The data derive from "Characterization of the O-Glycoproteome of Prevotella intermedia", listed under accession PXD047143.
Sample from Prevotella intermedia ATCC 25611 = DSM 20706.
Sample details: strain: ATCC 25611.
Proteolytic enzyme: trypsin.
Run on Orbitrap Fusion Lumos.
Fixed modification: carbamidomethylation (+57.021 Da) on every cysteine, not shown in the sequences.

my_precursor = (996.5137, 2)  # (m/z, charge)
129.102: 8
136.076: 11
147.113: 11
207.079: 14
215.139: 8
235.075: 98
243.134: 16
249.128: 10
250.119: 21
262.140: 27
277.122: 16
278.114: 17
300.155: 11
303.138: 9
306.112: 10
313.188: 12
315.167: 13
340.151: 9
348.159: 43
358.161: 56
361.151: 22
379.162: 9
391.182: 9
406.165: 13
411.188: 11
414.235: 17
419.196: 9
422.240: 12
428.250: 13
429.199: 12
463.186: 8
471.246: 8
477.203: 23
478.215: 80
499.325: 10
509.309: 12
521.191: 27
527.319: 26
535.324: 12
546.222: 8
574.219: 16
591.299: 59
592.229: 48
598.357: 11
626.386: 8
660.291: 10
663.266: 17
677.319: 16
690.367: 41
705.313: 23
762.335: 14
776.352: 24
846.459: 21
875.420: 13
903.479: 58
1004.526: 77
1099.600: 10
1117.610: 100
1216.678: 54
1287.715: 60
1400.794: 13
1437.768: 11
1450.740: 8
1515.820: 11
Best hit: AM(+31.99)LEDIAVLTGGVVISEDK
Probability: 0.90
Next best: none in contention
Modifications: dioxidation on M2
Precursor error: -0.2 ppm
Cleavages seen: 16 of 18
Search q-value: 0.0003
Stretches of unproven order: A1-M2, G12-V13
Ion assignments: 129.102 [y1-H2O], 147.113 [y1], 207.079 [a2], 215.139 [internal LT], 235.075 [b2], 243.134 [internal LE], 249.128 [internal M(+31.99)L-CO], 262.140 [y2], 277.122 [internal M(+31.99)L], 300.155 [internal DIA], 313.188 [internal GGVV], 315.167 [internal TGGV], 340.151 [internal LED-H2O], 348.159 [b3], 358.161 [internal LED], 391.182 [y3], 406.165 [internal M(+31.99)LE], 429.199 [internal EDIA], 471.246 [internal LEDI], 477.203 [b4], 478.215 [y4], 521.191 [internal M(+31.99)LED], 574.219 [b5-H2O], 591.299 [y5], 592.229 [b5], 677.319 [a6], 690.367 [y6], 705.313 [b6], 776.352 [b7], 846.459 [y8], 875.420 [b8], 903.479 [y9], 1004.526 [y10], 1099.600 [y11-H2O], 1117.610 [y11], 1216.678 [y12], 1287.715 [y13], 1400.794 [y14], 1515.820 [y15]